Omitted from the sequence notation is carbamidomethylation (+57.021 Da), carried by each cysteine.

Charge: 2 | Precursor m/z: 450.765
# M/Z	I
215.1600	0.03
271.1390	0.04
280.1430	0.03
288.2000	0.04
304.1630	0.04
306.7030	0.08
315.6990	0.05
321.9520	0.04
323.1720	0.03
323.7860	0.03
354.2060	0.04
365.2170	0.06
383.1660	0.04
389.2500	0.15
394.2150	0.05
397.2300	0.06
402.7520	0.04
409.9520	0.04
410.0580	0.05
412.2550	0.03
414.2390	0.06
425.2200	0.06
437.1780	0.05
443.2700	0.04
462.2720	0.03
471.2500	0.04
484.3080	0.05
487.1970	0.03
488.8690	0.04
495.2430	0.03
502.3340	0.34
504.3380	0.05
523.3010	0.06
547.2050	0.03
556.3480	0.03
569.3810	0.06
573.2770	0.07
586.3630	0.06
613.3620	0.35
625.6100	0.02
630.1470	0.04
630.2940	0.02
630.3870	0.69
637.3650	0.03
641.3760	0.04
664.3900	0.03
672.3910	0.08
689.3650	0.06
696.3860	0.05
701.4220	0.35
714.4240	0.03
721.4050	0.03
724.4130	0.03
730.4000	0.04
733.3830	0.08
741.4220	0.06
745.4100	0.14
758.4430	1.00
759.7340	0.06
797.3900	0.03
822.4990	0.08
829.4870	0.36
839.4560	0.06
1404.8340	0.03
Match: AAGAQLTLR (prob. 99%)
Fragment ions: 271.1390 -> b4 | 288.2000 -> y2 | 315.6990 -> y5^2+ | 389.2500 -> y3 | 502.3340 -> y4 | 613.3620 -> y5-NH3 | 630.3870 -> y5 | 701.4220 -> y6 | 741.4220 -> y7-NH3 | 758.4430 -> y7 | 829.4870 -> y8

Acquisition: The proteins were cleaved with trypsin. Acquisition instrument: timsTOF Pro.